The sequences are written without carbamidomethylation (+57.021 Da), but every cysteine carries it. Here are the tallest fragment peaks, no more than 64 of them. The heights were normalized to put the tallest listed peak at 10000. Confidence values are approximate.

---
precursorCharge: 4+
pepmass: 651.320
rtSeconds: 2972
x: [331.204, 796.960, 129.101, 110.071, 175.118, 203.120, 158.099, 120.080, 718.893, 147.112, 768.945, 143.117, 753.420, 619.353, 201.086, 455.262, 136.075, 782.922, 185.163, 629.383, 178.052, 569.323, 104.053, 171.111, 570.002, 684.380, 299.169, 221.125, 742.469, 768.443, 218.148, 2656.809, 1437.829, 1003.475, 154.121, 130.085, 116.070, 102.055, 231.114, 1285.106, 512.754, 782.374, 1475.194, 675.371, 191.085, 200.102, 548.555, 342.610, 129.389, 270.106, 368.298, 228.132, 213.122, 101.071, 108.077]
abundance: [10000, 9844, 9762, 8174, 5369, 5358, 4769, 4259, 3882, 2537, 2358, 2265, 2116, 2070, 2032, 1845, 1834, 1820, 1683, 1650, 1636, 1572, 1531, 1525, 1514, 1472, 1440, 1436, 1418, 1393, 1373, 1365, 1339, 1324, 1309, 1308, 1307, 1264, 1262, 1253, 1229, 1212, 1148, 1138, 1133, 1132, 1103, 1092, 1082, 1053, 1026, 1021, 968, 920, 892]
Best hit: MVETHGGGPGDGAAEVLDRPLPDGVR
Assignment confidence: fairly confident, 90%
Calculated monoisotopic mass: 2601.2605 Da | Matched intensity: 36% | Protein's organism: Streptomyces coelicolor | Neutral mass: 2601.251 Da
Peak annotations:
102.055 → imm. E
104.053 → imm. M
110.071 → imm. H
175.118 → y1
200.102 → internal GAA
203.120 → a2
231.114 → b2
270.106 → internal PGD
331.204 → y3
455.262 → y8^2
569.323 → y10^2
718.893 → y13^2
753.420 → y7
782.922 → y15^2

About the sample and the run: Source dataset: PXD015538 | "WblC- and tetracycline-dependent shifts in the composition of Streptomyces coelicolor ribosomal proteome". Source organism: Streptomyces coelicolor A3(2). Sample details: strain: A3(2); material: 70S ribosome fraction; genotype: wild type; treatment: untreated. Digestion was done with trypsin. Spectra were recorded on Q Exactive using HCD fragmentation.